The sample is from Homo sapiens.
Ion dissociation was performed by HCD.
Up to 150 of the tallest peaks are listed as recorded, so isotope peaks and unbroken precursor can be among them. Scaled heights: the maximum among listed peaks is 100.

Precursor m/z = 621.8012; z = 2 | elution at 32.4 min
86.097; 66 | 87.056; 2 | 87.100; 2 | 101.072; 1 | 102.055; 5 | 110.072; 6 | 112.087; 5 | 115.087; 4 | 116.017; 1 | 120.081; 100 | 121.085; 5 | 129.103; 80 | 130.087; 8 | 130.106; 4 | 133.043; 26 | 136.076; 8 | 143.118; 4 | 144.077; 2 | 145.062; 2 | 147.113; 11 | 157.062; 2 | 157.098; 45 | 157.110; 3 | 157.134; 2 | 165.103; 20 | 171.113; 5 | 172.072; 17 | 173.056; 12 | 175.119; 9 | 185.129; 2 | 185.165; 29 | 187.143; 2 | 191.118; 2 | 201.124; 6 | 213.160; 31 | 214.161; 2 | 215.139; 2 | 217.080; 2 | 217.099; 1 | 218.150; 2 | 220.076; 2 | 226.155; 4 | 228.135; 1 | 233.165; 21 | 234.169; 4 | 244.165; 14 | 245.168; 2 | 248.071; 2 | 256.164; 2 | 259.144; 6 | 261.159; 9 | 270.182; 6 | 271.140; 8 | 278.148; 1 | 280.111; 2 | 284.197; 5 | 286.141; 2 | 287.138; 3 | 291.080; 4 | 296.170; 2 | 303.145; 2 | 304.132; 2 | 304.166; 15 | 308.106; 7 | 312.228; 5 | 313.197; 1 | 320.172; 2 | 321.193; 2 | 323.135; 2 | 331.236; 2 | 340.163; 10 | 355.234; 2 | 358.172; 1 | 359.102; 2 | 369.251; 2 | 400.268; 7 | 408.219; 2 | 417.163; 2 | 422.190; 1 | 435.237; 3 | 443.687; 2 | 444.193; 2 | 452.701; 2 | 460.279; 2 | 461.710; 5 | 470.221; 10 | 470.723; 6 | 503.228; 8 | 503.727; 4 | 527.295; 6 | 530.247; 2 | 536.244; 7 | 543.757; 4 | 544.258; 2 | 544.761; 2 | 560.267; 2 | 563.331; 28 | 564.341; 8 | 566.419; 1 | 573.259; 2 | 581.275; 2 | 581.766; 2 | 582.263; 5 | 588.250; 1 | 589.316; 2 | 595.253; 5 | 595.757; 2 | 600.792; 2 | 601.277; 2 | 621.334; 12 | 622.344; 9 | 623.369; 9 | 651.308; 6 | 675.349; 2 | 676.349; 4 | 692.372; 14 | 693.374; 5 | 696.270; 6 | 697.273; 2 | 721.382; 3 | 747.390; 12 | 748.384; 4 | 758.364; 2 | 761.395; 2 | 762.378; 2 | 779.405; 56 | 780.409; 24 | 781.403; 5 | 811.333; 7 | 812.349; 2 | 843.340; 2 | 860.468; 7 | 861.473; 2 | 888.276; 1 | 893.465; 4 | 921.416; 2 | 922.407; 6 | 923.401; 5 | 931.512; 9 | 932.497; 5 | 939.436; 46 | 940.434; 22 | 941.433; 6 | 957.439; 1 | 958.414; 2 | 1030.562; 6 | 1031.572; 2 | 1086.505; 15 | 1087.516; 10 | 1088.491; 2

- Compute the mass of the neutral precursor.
  Result 1241.588 Da; calc: (m/z − 1.00728) × 2.

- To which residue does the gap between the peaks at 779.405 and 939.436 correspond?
  A residue mass of 160.031, that of cysteine (C) with carbamidomethylation, matches the observed gap of 160.031.

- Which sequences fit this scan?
  [Carbamyl]-LFC[Carbamidomethyl]SEYRPK (near certain)

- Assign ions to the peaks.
  86.097: imm(L/I) | 87.100: imm(L/I) isotope | 102.055: imm(E) | 112.087: imm(R-NH3) | 120.081: imm(F) | 121.085: imm(F) isotope | 129.103: a1 | 130.087: y1-NH3 | 130.106: a1 isotope | 133.043: imm(C(cam)) | 136.076: imm(Y) | 147.113: y1 | 157.098: b1 | 217.080: int. SE | 220.076: int. C[Carbamidomethyl]S-CO | 226.155: y2-H2O | 244.165: y2 | 245.168: y2 isotope | 248.071: int. C[Carbamidomethyl]S | 280.111: int. FC[Carbamidomethyl]-CO | 304.166: b2 | 308.106: int. FC[Carbamidomethyl] | 320.172: int. YR | 400.268: y3 | 461.710: y7-NH3^2 | 470.221: y7^2 | 470.723: y7^2 isotope | 536.244: int. SEYR | 543.757: y8^2 | 544.258: y8^2 isotope | 544.761: y8^2 2nd isotope | 563.331: y4 | 675.349: y5-NH3 | 692.372: y5 | 693.374: y5 isotope | 761.395: y6-H2O | 762.378: y6-NH3 | 779.405: y6 | 780.409: y6 isotope | 843.340: b6 | 922.407: y7-NH3 | 939.436: y7 | 940.434: y7 isotope | 941.433: y7 2nd isotope | 1086.505: y8 | 1087.516: y8 isotope

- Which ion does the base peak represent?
  Assignment for m/z 120.081: imm(F), i.e. the immonium ion of phenylalanine.

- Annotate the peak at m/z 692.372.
  mz=692.372; ion=y5; description=the last 5 residues (EYRPK), charge 1+

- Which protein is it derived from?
  High mobility group protein B1 (HMGB1, P09429), residues 104 to 112 (other genes whose proteins hold it: 1).